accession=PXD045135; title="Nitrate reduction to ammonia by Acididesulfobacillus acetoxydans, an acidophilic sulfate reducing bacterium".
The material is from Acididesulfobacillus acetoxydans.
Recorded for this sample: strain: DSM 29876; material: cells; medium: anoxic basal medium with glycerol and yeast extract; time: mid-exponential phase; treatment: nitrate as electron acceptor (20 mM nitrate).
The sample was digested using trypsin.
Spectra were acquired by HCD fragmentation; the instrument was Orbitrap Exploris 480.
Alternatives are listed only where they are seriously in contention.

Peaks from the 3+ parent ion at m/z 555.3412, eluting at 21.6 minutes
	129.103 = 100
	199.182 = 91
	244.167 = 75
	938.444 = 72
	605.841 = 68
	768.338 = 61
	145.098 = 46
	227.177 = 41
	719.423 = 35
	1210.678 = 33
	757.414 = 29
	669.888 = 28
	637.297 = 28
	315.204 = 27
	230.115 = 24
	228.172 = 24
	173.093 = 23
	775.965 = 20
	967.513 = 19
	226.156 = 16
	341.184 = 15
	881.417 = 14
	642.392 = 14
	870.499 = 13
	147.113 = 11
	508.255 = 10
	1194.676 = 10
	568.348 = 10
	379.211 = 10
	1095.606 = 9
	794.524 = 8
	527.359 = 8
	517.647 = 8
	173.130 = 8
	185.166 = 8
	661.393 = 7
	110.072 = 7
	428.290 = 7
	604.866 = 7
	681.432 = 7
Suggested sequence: IIVKPDKIDDVLAPK
Confidence in the match: secure
Could also be: nothing close
Modifications: none
Monoisotopic mass: 1662.9920 Da
Error: +5.9 ppm
Matched intensity: 66%
Measured neutral mass: 1663.002 Da
Identified fragments: 129.103: y1-H2O, 147.113: y1, 199.182: a2, 226.156: y2-H2O, 227.177: b2, 228.172: internal VK, 244.167: y2, 315.204: y3, 341.184: internal KPD, 379.211: y7(2+), 428.290: y4, 517.647: y14(3+), 527.359: y5, 605.841: y11(2+), 642.392: y6, 669.888: y12(2+), 719.423: y13(2+), 757.414: y7, 775.965: y14(2+), 794.524: b7, 870.499: y8, 1095.606: y10-H2O, 1210.678: y11
Probable second peptide in the scan: TAGLMEEGFR (2+, m/z 555.77): 173.093: b2, 230.115: b3, 508.255: y4, 637.297: y5, 768.338: y6, 938.444: y8